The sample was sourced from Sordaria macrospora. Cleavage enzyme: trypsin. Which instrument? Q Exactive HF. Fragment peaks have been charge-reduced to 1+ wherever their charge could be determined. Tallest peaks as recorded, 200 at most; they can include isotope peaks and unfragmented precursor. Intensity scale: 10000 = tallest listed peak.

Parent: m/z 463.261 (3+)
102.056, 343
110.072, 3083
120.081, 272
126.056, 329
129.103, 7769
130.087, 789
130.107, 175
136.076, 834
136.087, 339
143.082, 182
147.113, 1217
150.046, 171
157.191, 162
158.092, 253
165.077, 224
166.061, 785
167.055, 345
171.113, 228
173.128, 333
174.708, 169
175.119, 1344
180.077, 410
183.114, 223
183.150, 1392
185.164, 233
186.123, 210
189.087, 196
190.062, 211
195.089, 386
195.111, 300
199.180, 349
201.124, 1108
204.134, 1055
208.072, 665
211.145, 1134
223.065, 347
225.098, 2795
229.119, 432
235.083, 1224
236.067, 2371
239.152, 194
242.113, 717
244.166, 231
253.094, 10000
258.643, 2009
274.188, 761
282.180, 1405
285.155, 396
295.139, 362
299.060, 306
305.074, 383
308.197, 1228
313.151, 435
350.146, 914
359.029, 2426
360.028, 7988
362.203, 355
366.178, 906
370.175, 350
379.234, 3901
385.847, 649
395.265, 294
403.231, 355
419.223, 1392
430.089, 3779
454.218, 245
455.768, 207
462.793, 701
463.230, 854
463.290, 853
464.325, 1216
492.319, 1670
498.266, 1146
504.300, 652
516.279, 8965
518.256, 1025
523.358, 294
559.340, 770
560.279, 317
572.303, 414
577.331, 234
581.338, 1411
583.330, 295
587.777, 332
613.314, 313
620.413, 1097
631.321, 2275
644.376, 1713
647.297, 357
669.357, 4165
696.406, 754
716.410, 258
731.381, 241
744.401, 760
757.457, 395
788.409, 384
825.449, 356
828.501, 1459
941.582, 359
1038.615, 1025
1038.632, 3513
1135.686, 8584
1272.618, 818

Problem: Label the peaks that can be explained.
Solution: 147.113 y1, 204.134 y2, 362.203 y4, 419.223 y5, 516.279 y6, 258.643 y6²⁺, 644.376 y7, 757.457 y8, 379.234 y8²⁺, 828.501 y9, 941.582 y10, 1038.632 y11, 1135.686 y12, 253.094 b2, 350.146 b3, 560.279 b5, 631.321 b6, 744.401 b7, 129.103 y1-H2O, 130.087 y1-NH3, 186.123 y2-H2O, 498.266 y6-H2O, 559.340 y12-H2O²⁺, 235.083 b2-H2O, 613.314 b6-H2O, 225.098 a2, 716.410 a7, 183.150 int. PL-CO, 195.111 int. PP, 211.145 int. PL, 242.113 int. PGS, 282.180 int. PLA, 308.197 int. PPL, 313.151 int. PGSA, 370.175 int. PGSAG, 395.265 int. PLAI, 492.319 int. PPLAI, 523.358 int. PLAIK, 620.413 int. PPLAIK, 110.072 Imm-H, 130.107 y1-H2O+i

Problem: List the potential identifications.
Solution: DHPPLAIKPGSAGK (almost certain)

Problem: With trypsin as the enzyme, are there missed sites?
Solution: Zero missed sites.

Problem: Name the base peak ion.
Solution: The peak at m/z 253.094 is assigned to b2, which represents the first 2 residues (DH), charge 1+.

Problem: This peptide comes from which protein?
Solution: Uncharacterized protein (SMACR_06580, A0A8S8ZPQ5), residues 444 to 457.

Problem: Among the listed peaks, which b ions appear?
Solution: b2, b3, b5, b6 and b7.